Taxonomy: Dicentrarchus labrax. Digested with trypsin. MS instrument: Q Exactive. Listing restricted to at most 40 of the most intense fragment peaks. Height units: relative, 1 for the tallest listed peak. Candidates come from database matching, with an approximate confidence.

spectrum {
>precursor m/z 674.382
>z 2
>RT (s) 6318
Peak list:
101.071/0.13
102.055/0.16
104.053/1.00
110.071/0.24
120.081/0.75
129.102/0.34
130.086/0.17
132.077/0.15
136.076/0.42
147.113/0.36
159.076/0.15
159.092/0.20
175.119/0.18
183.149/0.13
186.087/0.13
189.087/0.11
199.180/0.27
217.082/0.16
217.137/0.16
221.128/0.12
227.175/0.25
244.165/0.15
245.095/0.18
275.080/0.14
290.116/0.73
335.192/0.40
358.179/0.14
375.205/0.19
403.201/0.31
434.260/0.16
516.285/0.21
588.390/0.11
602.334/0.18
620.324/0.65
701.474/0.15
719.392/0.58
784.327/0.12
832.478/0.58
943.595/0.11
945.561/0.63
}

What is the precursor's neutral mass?
Neutral mass = 2 × (m/z − 1.00728) = 1346.749 Da.

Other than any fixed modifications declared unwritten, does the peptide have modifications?
No, none.

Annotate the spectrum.
104.05 is Imm-M, 290.12 is b3, 620.32 is y6, 945.56 is y9, 719.39 is y7, 832.48 is y8, 335.19 is y3, 147.11 is y1, 129.10 is y1-H2O, 403.20 is b4, 199.18 is int. IL-CO, 227.18 is int. IL, 516.29 is b5, 375.21 is a4, 130.09 is y1-NH3, 102.06 is Imm-E, 434.26 is y4, 159.08 is b2, 189.09 is int. TS

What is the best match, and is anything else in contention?
#1 TGMILLVGEVTSK	99%

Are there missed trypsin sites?
None were missed.

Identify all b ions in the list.
b2, b3, b4 and b5.

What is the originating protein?
S-adenosylmethionine synthase (A0A8C4HQQ8), residues 64 to 76 (other genes whose proteins hold it: 1).